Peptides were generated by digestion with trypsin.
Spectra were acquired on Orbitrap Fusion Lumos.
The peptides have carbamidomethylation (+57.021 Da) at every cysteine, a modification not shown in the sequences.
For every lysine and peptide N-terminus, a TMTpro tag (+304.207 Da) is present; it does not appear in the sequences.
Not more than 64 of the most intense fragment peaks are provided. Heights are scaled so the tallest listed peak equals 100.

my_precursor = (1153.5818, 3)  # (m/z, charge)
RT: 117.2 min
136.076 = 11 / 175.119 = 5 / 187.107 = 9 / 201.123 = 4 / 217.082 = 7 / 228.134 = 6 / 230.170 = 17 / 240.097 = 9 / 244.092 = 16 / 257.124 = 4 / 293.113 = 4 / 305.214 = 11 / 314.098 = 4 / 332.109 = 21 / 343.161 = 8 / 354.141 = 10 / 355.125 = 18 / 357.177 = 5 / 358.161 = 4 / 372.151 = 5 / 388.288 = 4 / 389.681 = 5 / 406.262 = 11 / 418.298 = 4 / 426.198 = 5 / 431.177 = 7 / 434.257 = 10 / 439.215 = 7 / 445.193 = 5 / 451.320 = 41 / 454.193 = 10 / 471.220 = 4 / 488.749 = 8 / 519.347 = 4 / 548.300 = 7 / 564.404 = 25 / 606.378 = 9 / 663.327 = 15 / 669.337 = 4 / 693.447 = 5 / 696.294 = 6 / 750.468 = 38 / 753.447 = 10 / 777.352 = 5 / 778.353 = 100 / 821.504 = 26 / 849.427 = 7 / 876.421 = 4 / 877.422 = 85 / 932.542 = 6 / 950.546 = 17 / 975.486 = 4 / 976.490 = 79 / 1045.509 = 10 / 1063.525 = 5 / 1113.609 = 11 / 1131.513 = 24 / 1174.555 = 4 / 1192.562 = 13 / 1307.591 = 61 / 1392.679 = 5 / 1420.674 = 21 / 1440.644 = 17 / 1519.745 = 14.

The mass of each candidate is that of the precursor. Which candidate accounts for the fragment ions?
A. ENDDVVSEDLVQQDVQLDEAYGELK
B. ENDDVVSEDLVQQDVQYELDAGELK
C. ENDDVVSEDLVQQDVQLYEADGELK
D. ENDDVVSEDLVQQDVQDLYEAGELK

The peptide is ENDDVVSEDLVQQDVQDLYEAGELK (D). Matched b and y ion counts: 16 for A, 16 for B, 15 for C and 18 for D.

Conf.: 99%
Fragment annotation: 136.076 -> immonium Y, 187.107 -> int(VS), 217.082 -> int(SE), 228.134 -> int(VQ), 244.092 -> int(QD), 257.124 -> int(QQ), 293.113 -> int(YE), 305.214 -> whole tag, 314.098 -> int(SED-H2O), 332.109 -> int(SED), 343.161 -> int(QDV), 357.177 -> int(QDL), 358.161 -> int(EDL), 372.151 -> int(QQD), 406.262 -> a1, 431.177 -> int(VSED), 434.257 -> b1, 445.193 -> int(SEDL), 451.320 -> y1, 471.220 -> int(VQQD), 548.300 -> b2, 564.404 -> y2, 663.327 -> b3, 693.447 -> y3, 750.468 -> y4, 778.353 -> b4, 821.504 -> y5, 849.427 -> a5, 877.422 -> b5, 932.542 -> y6-H2O, 950.546 -> y6, 976.490 -> b6, 1045.509 -> b7-H2O, 1063.525 -> b7, 1113.609 -> y7, 1174.555 -> b8-H2O, 1192.562 -> b8, 1307.591 -> b9, 1392.679 -> a10, 1420.674 -> b10, 1519.745 -> b11